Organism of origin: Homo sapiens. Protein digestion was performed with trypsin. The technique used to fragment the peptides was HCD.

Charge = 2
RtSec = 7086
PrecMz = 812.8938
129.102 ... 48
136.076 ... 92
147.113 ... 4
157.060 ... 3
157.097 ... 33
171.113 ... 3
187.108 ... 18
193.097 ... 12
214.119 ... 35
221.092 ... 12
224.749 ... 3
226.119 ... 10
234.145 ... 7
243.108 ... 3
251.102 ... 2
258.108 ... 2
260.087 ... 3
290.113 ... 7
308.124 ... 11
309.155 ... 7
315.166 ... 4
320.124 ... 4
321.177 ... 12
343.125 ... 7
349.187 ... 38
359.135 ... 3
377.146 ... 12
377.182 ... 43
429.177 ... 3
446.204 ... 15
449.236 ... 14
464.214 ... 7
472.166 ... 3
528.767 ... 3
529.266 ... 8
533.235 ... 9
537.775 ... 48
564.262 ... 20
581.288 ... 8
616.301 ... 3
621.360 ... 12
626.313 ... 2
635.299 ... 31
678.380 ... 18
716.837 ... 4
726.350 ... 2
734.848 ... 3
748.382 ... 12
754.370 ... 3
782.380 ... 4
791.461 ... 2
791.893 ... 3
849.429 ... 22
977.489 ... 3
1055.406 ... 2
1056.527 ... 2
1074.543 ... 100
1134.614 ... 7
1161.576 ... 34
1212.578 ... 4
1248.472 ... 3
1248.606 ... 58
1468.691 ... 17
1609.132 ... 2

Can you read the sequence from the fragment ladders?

With a charge of 2+, the precursor at m/z 812.8938 amounts to 1623.773 Da as a neutral molecule.

y series, reading in from the C-terminus, initial value water plus a proton (19.018):
y1 147.113: +128.095 = K
y2 234.145: +87.032 = S
y3 321.177: +87.032 = S
y4 449.236: +128.059 = Q
y5 564.262: +115.026 = D
y6 635.299: +71.037 = A
y7 748.382: +113.083 = L/I
y8 849.429: +101.047 = T
y9 977.489: +128.060 = Q
y10 1074.543: +97.054 = P
y11 1161.576: +87.033 = S
y12 1248.606: +87.030 = S
y14 1468.691: +220.085 = a gap that could be G + Y
Last y ion to whole peptide (MH+): 156.09 = a gap that could be R, or G + V

b ions, from the N-terminus, starting at a proton (1.007):
b ion 157.097: +156.090 = a gap that could be R, or G + V
b ion 214.119: +57.022 = G
b ion 377.182: +163.063 = Y
b ion 464.214: +87.032 = S

These steps get as far as <156.090>GYSSPQTLADQSSK, leaving the gaps open. Each L may be isoleucine.

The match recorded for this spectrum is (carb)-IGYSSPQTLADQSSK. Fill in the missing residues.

- (carb)-I: calculated 156.090, observed 156.090
The peptide's calculated mass is 1623.774 Da.

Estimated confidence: high
Fragment annotation: 1074.54 y10; 136.08 imm. Y; 1248.61 y12; 129.10 a1; 537.78 y10++; 377.18 b3; 349.19 a3; 214.12 b2; 1161.58 y11; 157.10 b1; 635.30 y6; 849.43 y8; 564.26 y5; 1468.69 y14; 446.20 b4-H2O; 449.24 y4; 748.38 y7; 221.09 internal-GY; 193.10 internal-GY-CO; 321.18 y3; 308.12 internal-GYS; 226.12 internal-PQ; 533.24 b5-H2O; 581.29 y11++; 529.27 y10-NH3++; 290.11 internal-GYS-H2O; 234.15 y2; 464.21 b4; 147.11 y1; 528.77 y10-H2O++; 977.49 y9; 734.85 y14++; 251.10 internal-YS; 626.31 internal-PQTLAD; 1056.53 y10-H2O